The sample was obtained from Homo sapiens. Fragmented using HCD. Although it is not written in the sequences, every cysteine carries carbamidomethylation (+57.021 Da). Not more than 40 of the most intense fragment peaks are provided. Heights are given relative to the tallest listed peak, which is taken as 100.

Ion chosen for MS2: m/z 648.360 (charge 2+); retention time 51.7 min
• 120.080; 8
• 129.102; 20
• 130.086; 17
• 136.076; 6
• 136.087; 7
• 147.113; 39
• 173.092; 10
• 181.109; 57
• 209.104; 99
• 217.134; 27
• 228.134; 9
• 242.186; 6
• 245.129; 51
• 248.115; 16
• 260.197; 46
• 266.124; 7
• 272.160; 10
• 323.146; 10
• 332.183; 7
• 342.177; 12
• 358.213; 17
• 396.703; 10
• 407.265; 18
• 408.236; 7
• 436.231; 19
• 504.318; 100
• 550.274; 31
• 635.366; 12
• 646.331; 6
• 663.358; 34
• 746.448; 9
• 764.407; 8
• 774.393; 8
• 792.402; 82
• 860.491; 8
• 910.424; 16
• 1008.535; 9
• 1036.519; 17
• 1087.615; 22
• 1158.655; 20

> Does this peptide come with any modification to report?
No, none to report.

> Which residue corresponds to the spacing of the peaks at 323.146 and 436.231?
With a residue mass of 113.084, leucine or isoleucine (L/I) matches the gap of 113.085.

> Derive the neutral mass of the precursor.
That works out to 1294.705 Da: (m/z − 1.00728) × 2.

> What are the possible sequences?
HAGGLNLEPFLK
Chance of being right: 0.99

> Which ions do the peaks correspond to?
- y1, 147.113
- y2, 260.197
- y3, 407.265
- y4, 504.318
- y6, 746.448
- y7, 860.491
- y10, 1087.615
- y11, 1158.655
- b2, 209.104
- b3, 266.124
- b4, 323.146
- b5, 436.231
- b6, 550.274
- b7, 663.358
- b7++, 332.183
- b8, 792.402
- b8++, 396.703
- b10, 1036.519
- y1-H2O, 129.102
- y1-NH3, 130.086
- y2-H2O, 242.186
- b3-H2O, 248.115
- b7-NH3, 646.331
- b8-H2O, 774.393
- a2, 181.109
- a5, 408.236
- a7, 635.366
- a8, 764.407
- internal-PF-CO, 217.134
- internal-LN, 228.134
- internal-PF, 245.129
- internal-GGLN, 342.177
- internal-PFL, 358.213
- immonium F, 120.080

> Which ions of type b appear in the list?
b2, b3, b4, b5, b6, b7, b8 and b10.

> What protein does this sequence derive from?
Monocyte differentiation antigen CD14 (CD14, P08571), residues 60 to 71.